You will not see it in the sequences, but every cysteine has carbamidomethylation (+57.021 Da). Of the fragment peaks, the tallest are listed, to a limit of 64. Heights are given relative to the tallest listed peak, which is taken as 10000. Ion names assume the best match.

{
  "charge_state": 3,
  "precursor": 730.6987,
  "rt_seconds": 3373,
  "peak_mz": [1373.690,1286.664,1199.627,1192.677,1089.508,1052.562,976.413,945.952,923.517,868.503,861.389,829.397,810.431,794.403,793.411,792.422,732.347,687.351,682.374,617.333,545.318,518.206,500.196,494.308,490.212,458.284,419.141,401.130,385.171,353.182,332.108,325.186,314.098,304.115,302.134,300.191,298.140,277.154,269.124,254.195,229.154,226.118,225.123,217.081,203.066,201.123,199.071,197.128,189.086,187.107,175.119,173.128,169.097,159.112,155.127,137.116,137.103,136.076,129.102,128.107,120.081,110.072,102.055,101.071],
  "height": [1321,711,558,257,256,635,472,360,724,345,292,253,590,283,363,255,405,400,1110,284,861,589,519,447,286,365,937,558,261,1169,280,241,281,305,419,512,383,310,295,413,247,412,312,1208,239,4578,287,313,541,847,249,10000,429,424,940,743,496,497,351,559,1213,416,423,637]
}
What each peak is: 155.127 [y1], 254.195 [y2], 458.284 [y4], 545.318 [y5], 682.374 [y6], 810.431 [y7], 923.517 [y8], 1052.562 [y9], 1199.627 [y10], 1286.664 [y11], 1373.690 [y12], 687.351 [y12++], 794.403 [y14++], 945.952 [y17++], 201.123 [b2], 300.191 [b3], 137.116 [y1-H2O], 792.422 [y7-H2O], 793.411 [y7-NH3], 829.397 [y15-NH3++], 173.128 [a2], 159.112 [int. VS-CO], 169.097 [int. VS-H2O], 187.107 [int. VS], 189.086 [int. SE-CO], 199.071 [int. SE-H2O], 203.066 [int. SD], 217.081 [int. SE], 302.134 [int. SDV], 304.115 [int. SES], 314.098 [int. ESD-H2O], 332.108 [int. ESD], 419.141 [int. SESD], 101.071 [immonium Q], 102.055 [immonium E], 110.072 [immonium H], 120.081 [immonium F]
Proposed peptide: SIVSESDVSSFEIQHSGFVK[Label:13C(6)15N(2)] (confidence 0.99)
Mods: a heavy SILAC label on K20
Chemical formula: C90[13C]6H148N22[15N]2O34
Matched intensity: 76%
Protein's organism: Homo sapiens
Measured neutral mass: 2189.074 Da
Order not shown by the fragments: S1-I2, S4-S6, D7-V8, G17-F18

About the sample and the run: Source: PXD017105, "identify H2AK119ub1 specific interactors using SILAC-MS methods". Organism of origin: Homo sapiens. The study seeks nuclear proteins that bind specifically to nucleosomes carrying H2A lysine 119 monoubiquitination. Immobilised unmodified H2A or H2AK119ub1 mononucleosomes were incubated with SILAC light or heavy 293T nuclear extracts, and the pull-downs were combined and analysed in forward and label-swapped reverse experiments, each in duplicate. Proteins were proteolysed with trypsin. Acquired on Q Exactive with HCD.